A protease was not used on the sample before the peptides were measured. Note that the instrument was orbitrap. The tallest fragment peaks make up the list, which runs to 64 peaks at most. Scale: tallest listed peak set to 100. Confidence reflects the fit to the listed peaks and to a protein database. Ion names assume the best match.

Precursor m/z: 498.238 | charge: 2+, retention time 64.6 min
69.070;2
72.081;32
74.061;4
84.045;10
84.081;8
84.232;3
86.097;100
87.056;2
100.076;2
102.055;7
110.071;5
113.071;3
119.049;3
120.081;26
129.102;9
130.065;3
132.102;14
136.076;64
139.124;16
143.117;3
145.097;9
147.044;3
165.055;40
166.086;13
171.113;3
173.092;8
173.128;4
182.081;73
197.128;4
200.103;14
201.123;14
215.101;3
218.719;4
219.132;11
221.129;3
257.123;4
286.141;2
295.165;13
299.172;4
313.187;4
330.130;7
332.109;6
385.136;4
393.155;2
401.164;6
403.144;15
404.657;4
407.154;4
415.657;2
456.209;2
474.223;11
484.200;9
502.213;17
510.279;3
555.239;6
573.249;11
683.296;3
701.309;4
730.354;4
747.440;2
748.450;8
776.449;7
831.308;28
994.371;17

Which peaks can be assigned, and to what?
182.081  y1 +Y
295.165  y2 +I
173.092  b2 +AT
403.144  b4 +DD
502.213  b5 +V
573.249  b6 +A
701.309  b7 +Q
385.136  b4-H2O
484.200  b5-H2O
555.239  b6-H2O
683.296  b7-H2O
145.097  a2
143.117  int(VA-CO)
171.113  int(VA)
200.103  int(AQ)
215.101  int(DV)
286.141  int(DVA)
299.172  int(VAQ)
313.187  int(AQI)
330.130  int(DDV)
332.109  int(TDD)
401.164  int(DDVA)
72.081  imm(V)
74.061  imm(T)
84.045  imm(Q-NH3)
86.097  imm(L/I)
136.076  imm(Y)

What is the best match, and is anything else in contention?
ATDDVAQIY
Confidence in the match: high, 99%

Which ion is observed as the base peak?
m/z 86.097 = imm(L/I); the immonium ion of leucine or isoleucine.